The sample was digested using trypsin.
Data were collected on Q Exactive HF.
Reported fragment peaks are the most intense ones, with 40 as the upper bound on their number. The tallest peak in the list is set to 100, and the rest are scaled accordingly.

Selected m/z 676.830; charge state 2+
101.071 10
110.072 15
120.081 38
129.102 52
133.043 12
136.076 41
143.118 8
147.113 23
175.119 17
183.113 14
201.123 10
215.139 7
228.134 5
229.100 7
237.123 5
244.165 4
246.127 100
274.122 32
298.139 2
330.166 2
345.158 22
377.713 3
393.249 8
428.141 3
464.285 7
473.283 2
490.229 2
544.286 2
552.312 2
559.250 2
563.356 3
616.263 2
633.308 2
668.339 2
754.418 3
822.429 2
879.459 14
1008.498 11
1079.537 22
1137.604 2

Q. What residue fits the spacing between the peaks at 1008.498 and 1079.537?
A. Observed 71.039, residue mass 71.037, matched to alanine (A).

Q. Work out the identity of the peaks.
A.
| m/z | ion |
|---|---|
| 147.113 | y1 +K |
| 393.249 | y3 +FV |
| 464.285 | y4 +A |
| 563.356 | y5 +V |
| 822.429 | y8 +SGD |
| 879.459 | y9 +G |
| 1008.498 | y10 +E |
| 1079.537 | y11 +A |
| 274.122 | b2 +C(cam)L |
| 345.158 | b3 +A |
| 129.102 | y1-H2O |
| 133.043 | a1 |
| 246.127 | a2 |
| 120.081 | F immonium |

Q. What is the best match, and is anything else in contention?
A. C(cam)LAEGSGDVAFVK (almost certain, 99%)

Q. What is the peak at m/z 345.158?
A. That's b3 at m/z 345.158, in other words the first 3 residues (CLA), charge 1+.

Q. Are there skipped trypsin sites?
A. Missed sites: 0.